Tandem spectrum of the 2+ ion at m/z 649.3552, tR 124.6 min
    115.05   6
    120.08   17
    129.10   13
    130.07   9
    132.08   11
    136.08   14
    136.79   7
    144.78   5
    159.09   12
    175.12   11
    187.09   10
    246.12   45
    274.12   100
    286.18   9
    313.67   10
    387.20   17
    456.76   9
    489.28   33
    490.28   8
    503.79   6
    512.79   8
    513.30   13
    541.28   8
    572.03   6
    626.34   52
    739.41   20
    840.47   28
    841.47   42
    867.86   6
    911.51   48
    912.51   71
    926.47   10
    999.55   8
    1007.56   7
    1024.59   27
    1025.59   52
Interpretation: SWLATIHGGSIR
Confidence: high
Lower-ranked matches: none
Chemical formula: C58H92N18O16
Theoretical neutral mass: 1296.6939 Da
Error: +1.5 ppm
Explained intensity: 54%
Bond coverage: 6 of 11
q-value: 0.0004
Organism: Saccharomyces cerevisiae
Peaks accounted for: [(175.12, "y1"), (489.28, "y5"), (626.34, "y6"), (313.67, "y6^2"), (840.47, "y8"), (911.51, "y9"), (1024.59, "y10"), (274.12, "b2"), (387.20, "b3"), (1007.56, "y10-NH3"), (503.79, "y10-H2O^2"), (246.12, "a2"), (115.05, "int(GG)"), (286.18, "int(LAT)"), (159.09, "imm(W)")]

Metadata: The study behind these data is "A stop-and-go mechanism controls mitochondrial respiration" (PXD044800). organism=Saccharomyces cerevisiae. Recorded for this sample: material: mitochondria. Proteolytic enzyme: trypsin. What were the spectra measured on? Orbitrap Exploris 480.